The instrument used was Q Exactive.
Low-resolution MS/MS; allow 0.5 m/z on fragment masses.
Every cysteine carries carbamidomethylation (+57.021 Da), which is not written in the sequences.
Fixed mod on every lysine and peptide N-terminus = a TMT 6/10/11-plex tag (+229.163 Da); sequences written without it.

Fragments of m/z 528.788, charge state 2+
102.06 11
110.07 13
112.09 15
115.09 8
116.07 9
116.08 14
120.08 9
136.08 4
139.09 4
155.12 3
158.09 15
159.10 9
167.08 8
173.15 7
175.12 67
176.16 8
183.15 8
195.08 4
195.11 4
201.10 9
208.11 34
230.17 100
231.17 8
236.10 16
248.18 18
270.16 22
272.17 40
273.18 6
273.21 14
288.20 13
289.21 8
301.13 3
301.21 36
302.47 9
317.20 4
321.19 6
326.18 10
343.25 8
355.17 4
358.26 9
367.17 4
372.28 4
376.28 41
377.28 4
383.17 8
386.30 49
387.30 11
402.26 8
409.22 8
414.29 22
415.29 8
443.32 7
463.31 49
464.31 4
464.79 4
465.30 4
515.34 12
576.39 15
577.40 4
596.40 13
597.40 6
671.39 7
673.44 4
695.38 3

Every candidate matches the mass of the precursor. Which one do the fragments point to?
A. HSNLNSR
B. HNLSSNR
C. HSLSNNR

B, i.e. HNLSSNR.

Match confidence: 90%
Matched peaks:
- 175.12: y1
- 376.28: y3
- 463.31: y4
- 367.17: b1
- 158.09: y1-NH3
- 358.26: y3-H2O
- 673.44: y6-NH3
- 576.39: y5 or b3-H2O
- 110.07: imm H
- 377.28: y3+i